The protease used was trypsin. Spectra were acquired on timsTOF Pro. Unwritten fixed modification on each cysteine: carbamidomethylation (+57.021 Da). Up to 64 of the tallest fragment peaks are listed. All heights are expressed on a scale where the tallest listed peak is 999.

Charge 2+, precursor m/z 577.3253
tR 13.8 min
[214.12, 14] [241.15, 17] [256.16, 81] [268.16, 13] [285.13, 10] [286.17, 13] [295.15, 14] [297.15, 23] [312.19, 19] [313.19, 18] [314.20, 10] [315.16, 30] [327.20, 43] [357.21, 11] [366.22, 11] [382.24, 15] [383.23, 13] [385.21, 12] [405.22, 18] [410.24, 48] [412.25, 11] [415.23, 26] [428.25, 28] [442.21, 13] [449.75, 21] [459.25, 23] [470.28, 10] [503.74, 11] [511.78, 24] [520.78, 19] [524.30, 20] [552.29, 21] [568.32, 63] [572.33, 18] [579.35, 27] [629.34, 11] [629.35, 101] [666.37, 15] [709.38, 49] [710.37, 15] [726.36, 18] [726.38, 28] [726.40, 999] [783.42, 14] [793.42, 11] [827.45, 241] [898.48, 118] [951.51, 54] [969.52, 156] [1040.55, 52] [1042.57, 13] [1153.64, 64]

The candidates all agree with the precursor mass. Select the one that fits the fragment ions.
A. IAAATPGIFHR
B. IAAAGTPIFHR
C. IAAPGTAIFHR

(A)
Number of matched b and y ions: 13 for A, 10 for B and 9 for C.

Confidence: confident, 99%
Peak assignments: y6 726.40 | y7 827.45 | y9 969.52 | y8 898.48 | y5 629.35 | b3 256.16 | p 1153.64 | p-H2O^2 568.32 | y9-H2O 951.51 | y10 1040.55 | y6-NH3 709.38 | b5-H2O 410.24 | b4 327.20 | b5 428.25 | int(PGIF) 415.23 | y10-H2O^2 511.78 | y3 459.25 | int(PGIFH) 552.29 | y8^2 449.75 | y10^2 520.78 | y7-H2O^2 405.22 | y4 572.33 | y2-NH3 295.15 | int(AAA) 214.12 | int(PGI) 268.16 | y3-NH3 442.21 | int(FH) 285.13